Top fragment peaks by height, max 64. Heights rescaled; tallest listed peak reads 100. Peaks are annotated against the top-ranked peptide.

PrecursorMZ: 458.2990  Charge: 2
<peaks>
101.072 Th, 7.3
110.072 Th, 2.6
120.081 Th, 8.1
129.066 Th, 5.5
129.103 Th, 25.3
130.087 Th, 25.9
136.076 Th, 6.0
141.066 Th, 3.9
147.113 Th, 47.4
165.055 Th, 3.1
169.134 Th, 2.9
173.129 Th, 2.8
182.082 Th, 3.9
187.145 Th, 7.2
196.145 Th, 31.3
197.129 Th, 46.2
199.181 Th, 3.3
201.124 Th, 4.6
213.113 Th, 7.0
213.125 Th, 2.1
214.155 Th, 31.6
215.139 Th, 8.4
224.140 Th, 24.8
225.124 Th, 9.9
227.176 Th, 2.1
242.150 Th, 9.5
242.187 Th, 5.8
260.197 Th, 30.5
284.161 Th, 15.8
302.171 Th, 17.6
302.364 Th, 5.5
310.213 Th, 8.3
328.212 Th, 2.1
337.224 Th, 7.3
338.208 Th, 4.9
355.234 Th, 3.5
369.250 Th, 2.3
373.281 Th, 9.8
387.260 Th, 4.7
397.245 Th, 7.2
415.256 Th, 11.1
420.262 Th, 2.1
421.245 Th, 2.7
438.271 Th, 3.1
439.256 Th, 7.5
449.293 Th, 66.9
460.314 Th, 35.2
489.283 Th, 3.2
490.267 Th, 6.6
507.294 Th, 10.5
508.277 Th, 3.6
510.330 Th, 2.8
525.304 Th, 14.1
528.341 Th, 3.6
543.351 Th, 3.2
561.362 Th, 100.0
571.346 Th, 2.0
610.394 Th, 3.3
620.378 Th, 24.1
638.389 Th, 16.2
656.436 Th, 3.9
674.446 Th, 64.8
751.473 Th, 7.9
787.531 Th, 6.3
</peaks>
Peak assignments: 147.113 [y1 +K]; 260.197 [y2 +L]; 373.281 [y3 +L]; 460.314 [y4 +S]; 561.362 [y5 +T]; 674.446 [y6 +I]; 787.531 [y7 +L]; 242.150 [b2 +QL]; 355.234 [b3 +I]; 129.103 [y1-H2O]; 130.087 [y1-NH3]; 242.187 [y2-H2O]; 543.351 [y5-H2O]; 656.436 [y6-H2O]; 224.140 [b2-H2O]; 225.124 [b2-NH3]; 337.224 [b3-H2O]; 338.208 [b3-NH3]; 438.271 [b4-H2O]; 439.256 [b4-NH3]; 525.304 [b5-H2O]; 638.389 [b6-H2O]; 751.473 [b7-H2O]; 101.072 [a1]; 214.155 [a2]; 449.293 [precursor-H2O^2+]; 173.129 [internal SL-CO]; 187.145 [internal IT-CO]; 197.129 [internal IT-H2O]; 199.181 [internal LI-CO]; 201.124 [internal SL]; 215.139 [internal IT]; 227.176 [internal LI]; 284.161 [internal ITS-H2O]; 302.171 [internal ITS]; 415.256 [internal LITS]
Sequences that fit:
* QLITSLLK	0.99
Precursor error: +3.7 ppm
Intensity explained: 80%
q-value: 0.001
Neutral mass: 914.583 Da
Order not shown by the fragments: none

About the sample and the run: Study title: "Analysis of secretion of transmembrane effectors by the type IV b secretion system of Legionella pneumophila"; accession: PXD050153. This one is from Legionella pneumophila. Proteolytic enzyme: trypsin. Tandem mass spectra were obtained on Q Exactive by means of HCD fragmentation.